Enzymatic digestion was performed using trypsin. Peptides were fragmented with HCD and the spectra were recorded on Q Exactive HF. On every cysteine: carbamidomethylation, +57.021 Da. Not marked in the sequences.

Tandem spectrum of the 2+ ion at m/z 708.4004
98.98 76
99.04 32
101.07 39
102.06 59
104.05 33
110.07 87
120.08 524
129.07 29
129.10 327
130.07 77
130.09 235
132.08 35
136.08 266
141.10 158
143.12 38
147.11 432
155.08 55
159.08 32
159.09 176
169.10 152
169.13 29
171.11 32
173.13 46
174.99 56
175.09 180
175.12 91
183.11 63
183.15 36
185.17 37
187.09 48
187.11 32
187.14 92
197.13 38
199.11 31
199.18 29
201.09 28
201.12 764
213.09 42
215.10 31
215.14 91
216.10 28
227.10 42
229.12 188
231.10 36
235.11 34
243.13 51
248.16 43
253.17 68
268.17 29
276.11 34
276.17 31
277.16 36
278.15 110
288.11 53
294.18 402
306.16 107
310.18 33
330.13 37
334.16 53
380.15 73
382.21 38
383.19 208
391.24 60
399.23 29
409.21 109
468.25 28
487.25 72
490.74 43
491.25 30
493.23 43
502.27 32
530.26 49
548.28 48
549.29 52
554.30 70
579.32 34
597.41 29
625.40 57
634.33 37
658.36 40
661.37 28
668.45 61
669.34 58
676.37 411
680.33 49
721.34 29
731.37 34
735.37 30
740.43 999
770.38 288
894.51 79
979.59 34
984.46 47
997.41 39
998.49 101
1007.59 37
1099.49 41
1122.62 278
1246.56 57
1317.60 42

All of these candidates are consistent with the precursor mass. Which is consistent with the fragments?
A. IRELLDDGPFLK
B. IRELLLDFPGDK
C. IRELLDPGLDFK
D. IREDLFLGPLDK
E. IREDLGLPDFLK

Answer: C
Matched b and y ions by option: 5 for A, 3 for B, 11 for C, 2 for D and 3 for E.

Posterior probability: 99%
Ion assignments:
740.43: b6
120.08: imm(F)
147.11: y1
676.37: y6
294.18: y2
129.10: y1-18
1122.62: b10
130.09: y1-17
383.19: internal-LDPG
409.21: y3
894.51: b8
253.17: b2-17
102.06: imm(E)
625.40: b5
530.26: internal-PGLDF
658.36: y6-18
382.21: b3-17
1007.59: b9
277.16: y2-17
579.32: y5
979.59: a9
276.17: y2-18
268.17: internal-PGL
597.41: a5
399.23: b3